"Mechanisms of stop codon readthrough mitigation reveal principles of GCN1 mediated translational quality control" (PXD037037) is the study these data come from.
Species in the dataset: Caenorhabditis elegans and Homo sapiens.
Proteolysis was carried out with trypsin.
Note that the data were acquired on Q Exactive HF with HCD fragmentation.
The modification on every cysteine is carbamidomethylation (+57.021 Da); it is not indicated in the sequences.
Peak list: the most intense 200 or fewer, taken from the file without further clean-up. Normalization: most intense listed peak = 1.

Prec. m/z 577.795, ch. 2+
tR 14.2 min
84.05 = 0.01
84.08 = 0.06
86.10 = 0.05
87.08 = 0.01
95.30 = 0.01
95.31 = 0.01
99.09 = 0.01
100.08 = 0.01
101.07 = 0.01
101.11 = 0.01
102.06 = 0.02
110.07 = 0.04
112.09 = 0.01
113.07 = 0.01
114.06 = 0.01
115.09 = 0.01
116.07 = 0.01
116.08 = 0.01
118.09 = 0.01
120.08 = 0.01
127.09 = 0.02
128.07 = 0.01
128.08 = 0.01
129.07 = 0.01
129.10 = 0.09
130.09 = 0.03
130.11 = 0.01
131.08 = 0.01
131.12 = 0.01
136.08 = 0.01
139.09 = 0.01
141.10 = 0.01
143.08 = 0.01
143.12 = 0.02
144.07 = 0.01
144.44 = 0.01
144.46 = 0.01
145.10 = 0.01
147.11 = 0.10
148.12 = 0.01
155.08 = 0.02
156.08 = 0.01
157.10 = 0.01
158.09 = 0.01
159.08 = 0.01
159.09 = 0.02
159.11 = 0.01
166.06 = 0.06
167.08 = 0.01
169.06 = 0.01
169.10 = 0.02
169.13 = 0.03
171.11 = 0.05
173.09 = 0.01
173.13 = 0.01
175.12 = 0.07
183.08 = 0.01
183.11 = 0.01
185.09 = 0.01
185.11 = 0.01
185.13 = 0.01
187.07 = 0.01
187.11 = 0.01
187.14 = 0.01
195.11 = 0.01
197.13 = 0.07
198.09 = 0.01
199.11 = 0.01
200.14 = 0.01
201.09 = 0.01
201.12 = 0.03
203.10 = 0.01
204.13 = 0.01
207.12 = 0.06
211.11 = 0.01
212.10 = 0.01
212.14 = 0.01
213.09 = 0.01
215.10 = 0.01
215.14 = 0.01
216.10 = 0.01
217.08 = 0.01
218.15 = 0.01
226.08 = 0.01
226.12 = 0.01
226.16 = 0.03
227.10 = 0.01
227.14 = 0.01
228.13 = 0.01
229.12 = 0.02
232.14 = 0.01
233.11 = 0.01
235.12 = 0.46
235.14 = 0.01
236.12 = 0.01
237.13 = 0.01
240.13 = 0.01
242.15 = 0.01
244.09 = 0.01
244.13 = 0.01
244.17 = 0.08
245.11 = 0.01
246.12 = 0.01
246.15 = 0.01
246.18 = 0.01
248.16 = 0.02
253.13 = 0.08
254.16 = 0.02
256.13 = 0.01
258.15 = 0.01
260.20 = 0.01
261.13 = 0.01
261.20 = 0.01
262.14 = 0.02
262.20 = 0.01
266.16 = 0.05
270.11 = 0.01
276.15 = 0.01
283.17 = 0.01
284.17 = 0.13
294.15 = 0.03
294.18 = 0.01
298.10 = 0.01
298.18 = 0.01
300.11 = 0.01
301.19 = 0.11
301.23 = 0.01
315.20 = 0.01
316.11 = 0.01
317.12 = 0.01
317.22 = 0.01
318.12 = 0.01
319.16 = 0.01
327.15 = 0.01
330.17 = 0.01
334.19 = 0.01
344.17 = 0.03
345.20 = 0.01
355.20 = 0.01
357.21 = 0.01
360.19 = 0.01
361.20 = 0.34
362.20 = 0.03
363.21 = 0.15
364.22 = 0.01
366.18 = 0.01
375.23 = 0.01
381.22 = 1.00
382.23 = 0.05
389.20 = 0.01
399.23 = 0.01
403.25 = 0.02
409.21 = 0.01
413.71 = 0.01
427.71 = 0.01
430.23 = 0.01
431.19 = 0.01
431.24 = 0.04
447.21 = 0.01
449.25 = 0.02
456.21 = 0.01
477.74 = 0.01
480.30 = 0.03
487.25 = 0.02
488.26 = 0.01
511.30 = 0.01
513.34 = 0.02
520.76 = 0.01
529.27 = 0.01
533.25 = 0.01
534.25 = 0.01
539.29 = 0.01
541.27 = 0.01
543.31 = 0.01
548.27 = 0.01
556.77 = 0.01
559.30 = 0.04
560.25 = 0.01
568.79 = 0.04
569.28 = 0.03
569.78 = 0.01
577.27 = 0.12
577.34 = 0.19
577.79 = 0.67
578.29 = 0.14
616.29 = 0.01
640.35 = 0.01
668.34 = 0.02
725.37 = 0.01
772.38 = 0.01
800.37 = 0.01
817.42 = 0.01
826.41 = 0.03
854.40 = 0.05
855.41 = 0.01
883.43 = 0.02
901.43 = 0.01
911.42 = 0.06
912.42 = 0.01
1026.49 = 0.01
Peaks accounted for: 147.11 (y1); 244.17 (y2); 301.19 (y3); 430.23 (y4); 487.25 (y5); 244.13 (y5++); 616.29 (y6); 772.38 (y8); 901.43 (y9); 529.27 (y10++); 254.16 (b2); 539.29 (b5); 668.34 (b6); 725.37 (b7); 854.40 (b8); 427.71 (b8++); 911.42 (b9); 456.21 (b9++); 129.10 (y1-H2O); 130.09 (y1-NH3); 226.16 (y2-H2O); 227.14 (y2-NH3); 283.17 (y3-H2O); 520.76 (y10-NH3++); 237.13 (b2-NH3); 366.18 (b3-NH3); 447.21 (b9-H2O++); 511.30 (a5); 640.35 (a6); 826.41 (a8); 883.43 (a9); 568.79 (precursor-H2O++); 577.79 (precursor++); 84.05 (imm. E-H2O); 84.08 (imm. K-NH3); 101.11 (imm. K); 102.06 (imm. E); 112.09 (imm. R-NH3); 130.11 (y1-H2O isotope); 148.12 (y1 isotope); 488.26 (y5 isotope); 578.29 (precursor++ isotope); 855.41 (b8 isotope); 912.42 (b9 isotope)
Rank 1: PREGVEGEGPK
Assignment confidence: 90%
Mods: none
Theoretical neutral mass: 1153.5728 Da
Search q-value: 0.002
Neutral mass: 1153.575 Da
Order not fixed by the main ion series: G4-V5